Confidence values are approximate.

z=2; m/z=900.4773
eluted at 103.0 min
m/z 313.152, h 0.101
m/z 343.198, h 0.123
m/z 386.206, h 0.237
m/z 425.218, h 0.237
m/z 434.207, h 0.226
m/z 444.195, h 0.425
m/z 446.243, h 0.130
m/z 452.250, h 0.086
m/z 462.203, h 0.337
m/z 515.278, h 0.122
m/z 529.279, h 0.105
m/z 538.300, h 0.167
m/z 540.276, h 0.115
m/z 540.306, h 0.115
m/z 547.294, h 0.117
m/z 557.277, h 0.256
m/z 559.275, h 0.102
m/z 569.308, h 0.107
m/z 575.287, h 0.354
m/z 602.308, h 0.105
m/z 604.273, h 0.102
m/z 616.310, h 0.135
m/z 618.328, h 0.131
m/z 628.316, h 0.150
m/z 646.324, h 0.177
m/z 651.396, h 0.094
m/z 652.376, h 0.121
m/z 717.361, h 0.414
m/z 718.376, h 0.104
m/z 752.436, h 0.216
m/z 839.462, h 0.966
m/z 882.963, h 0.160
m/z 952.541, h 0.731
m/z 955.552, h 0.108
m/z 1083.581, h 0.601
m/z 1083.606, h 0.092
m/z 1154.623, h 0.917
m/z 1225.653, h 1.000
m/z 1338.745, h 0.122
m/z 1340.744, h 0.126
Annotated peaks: 425.218: y3 +YSR | 538.300: y4 +L | 752.436: y6 +TI | 839.462: y7 +S | 952.541: y8 +L | 1083.581: y9 +M | 1154.623: y10 +A | 1225.653: y11 +A | 1338.745: y12 +I | 462.203: b5 | 575.287: b6 +I | 646.324: b7 +A | 717.361: b8 +A | 569.308: y10-NH3++ | 444.195: b5-H2O | 557.277: b6-H2O | 628.316: b7-H2O | 434.207: a5 | 547.294: a6 | 618.328: a7 | 343.198: internal TGAI
Rank 1: MTTGAIAAMLSTILYSR
Reliability: near certain, 99%
Other possibilities: none
Formula: C78H134N20O24S2
Calculated mass: 1798.9321 Da
Backbone bonds with an ion: 9 of 16
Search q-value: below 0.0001
Measured neutral mass: 1798.940 Da
Peptide ends: one end was not made by the enzyme

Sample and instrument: The biological source of the sample is Homo sapiens. The proteins had been digested by trypsin. MS used: timsTOF Pro.